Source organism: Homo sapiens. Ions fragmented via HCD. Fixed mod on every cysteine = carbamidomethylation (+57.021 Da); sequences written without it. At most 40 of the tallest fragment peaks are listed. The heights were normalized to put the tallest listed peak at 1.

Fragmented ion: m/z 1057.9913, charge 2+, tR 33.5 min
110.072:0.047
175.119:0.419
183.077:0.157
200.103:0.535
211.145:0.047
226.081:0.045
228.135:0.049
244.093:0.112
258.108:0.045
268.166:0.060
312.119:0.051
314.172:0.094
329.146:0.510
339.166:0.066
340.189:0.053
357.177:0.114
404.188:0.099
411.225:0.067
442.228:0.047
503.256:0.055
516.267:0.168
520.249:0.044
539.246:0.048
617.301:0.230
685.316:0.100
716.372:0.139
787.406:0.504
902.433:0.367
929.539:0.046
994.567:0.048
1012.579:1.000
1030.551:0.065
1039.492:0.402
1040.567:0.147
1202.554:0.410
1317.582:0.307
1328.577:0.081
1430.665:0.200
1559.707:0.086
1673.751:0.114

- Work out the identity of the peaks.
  {"175.119": "y1+ +R", "404.188": "y3+ +ND", "503.256": "y4+ +V", "617.301": "y5+ +N", "716.372": "y6+ +V", "787.406": "y7+ +A", "902.433": "y8+ +D", "1039.492": "y9+ +H", "520.249": "y9++", "1202.554": "y10+ +Y", "1317.582": "y11+ +D", "1430.665": "y12+ +L", "1559.707": "y13+ +E", "1673.751": "y14+ +N", "200.103": "b2+ +AQ", "329.146": "b3+ +E", "442.228": "b4+ +L", "685.316": "b6+ +NE", "1328.577": "b11+", "183.077": "b2-NH3+", "312.119": "b3-NH3+", "539.246": "b5-NH3+", "226.081": "internal-NE-H2O", "228.135": "internal-LN", "244.093": "internal-NE", "258.108": "internal-QE", "339.166": "internal-ELN-H2O", "357.177": "internal-ELN", "110.072": "Imm-H"}

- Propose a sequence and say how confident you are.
  AQELNELDYHDAVNVNDR
Match confidence: 0.99
Next best: none in contention

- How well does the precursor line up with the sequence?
  The error is +0.7 ppm relative to the theoretical m/z of 1057.9905.

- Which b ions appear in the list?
  b2, b3, b4, b6 and b11.